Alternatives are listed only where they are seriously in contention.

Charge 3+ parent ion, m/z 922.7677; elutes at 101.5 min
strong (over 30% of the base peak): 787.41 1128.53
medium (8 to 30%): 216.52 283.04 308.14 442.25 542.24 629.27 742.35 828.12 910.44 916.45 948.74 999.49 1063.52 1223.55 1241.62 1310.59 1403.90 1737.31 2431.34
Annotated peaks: 787.41 -> y7 | 916.45 -> y8 | 1063.52 -> y9 | 1223.55 -> y10 | 1310.59 -> y11 | 629.27 -> b5 | 742.35 -> b6 | 999.49 -> b9 | 1128.53 -> b10 | 1241.62 -> b11 | 910.44 -> b8-H2O | 542.24 -> internal-PANQM
Ranking:
* AYHEQLSVAEITNSC[+57.0215]FEPANQMVK [probable]
Molecular formula: C119H184N32O40S2
Precursor mass error: +0.9 ppm
Share of listed intensity explained: 77%
Cleavages seen: 10 of 23
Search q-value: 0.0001
Organism: Sparus aurata

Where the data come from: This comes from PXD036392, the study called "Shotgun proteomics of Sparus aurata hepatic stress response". The sample was sourced from Sparus aurata. Liver proteins extracted in urea/thiourea/CHAPS, cleaned up, SP3 digestion with Trypsin/LysC; 500 ng peptides on nanoLC (50 cm C18 EASY-Spray) coupled to Q Exactive, positive-mode DDA top-10 HCD, label-free. Sample conditions: material: liver; trial: net handling; time: 45 days. Digestion of the proteins employed trypsin. Which instrument? Q Exactive.